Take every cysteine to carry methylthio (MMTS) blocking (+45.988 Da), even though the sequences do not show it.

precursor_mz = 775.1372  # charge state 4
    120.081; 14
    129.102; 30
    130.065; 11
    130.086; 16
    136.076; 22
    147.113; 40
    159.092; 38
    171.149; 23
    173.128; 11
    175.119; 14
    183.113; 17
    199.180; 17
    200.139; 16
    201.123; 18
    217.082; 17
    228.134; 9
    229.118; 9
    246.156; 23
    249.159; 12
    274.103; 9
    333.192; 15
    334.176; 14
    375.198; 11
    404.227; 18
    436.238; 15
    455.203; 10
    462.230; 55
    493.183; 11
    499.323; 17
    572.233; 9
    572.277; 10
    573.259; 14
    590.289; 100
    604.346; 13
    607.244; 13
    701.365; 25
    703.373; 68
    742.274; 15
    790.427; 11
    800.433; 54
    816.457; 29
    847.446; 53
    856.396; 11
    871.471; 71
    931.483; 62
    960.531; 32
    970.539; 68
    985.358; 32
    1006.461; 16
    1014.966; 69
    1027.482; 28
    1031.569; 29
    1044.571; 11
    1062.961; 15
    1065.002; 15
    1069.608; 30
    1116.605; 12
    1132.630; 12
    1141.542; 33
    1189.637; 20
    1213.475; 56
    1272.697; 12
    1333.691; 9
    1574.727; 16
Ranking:
- KLMEAAGVAVVPGYHGDDQDIDLLQSEAR | near certain
Modifications: none
Precursor mass error: +0.3 ppm
Backbone bonds with an ion: 16 of 28
Protein: Methylcrotonoyl-CoA carboxylase subunit alpha, mitochondrial (AXG93_3437s1140, A0A176W0T2)
Observed mass: 3096.520 Da
Fragment matches:
    120.081; 14 ?
    129.102; 30 ?
    130.065; 11 ?
    130.086; 16 ?
    136.076; 22 imm. Y
    147.113; 40 ?
    159.092; 38 ?
    171.149; 23 ?
    173.128; 11 ?
    175.119; 14 y1
    183.113; 17 ?
    199.180; 17 ?
    200.139; 16 ?
    201.123; 18 internal DI-CO
    217.082; 17 internal SE
    228.134; 9 internal AGV
    229.118; 9 internal DI
    246.156; 23 y2
    249.159; 12 ?
    274.103; 9 ?
    333.192; 15 ?
    334.176; 14 ?
    375.198; 11 y3
    404.227; 18 ?
    436.238; 15 b9²⁺
    455.203; 10 internal PGYH
    462.230; 55 y4
    493.183; 11 ?
    499.323; 17 ?
    572.233; 9 ?
    572.277; 10 y5-H2O
    573.259; 14 y5-NH3
    590.289; 100 y5
    604.346; 13 ?
    607.244; 13 ?
    701.365; 25 b7
    703.373; 68 y6
    742.274; 15 ?
    790.427; 11 ?
    800.433; 54 b8
    816.457; 29 y7
    847.446; 53 ?
    856.396; 11 y15²⁺
    871.471; 71 b9
    931.483; 62 y8
    960.531; 32 ?
    970.539; 68 b10
    985.358; 32 ?
    1006.461; 16 y18-NH3²⁺
    1014.966; 69 y18²⁺
    1027.482; 28 b20²⁺
    1031.569; 29 ?
    1044.571; 11 y9
    1062.961; 15 ?
    1065.002; 15 ?
    1069.608; 30 b11
    1116.605; 12 ?
    1132.630; 12 ?
    1141.542; 33 b22²⁺
    1189.637; 20 ?
    1213.475; 56 ?
    1272.697; 12 ?
    1333.691; 9 ?
    1574.727; 16 y14
Probably mixed in: IYGVFDNQLPAALK, charge 2, m/z 774.92; its peaks: 147.113: y1, 334.176: b3, 499.323: y5, 1116.605: y10, 1272.697: y12

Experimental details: The biological source of the sample is Marchantia polymorpha. The digestion used trypsin. Acquisition details: instrument Orbitrap Exploris 480, fragmentation HCD.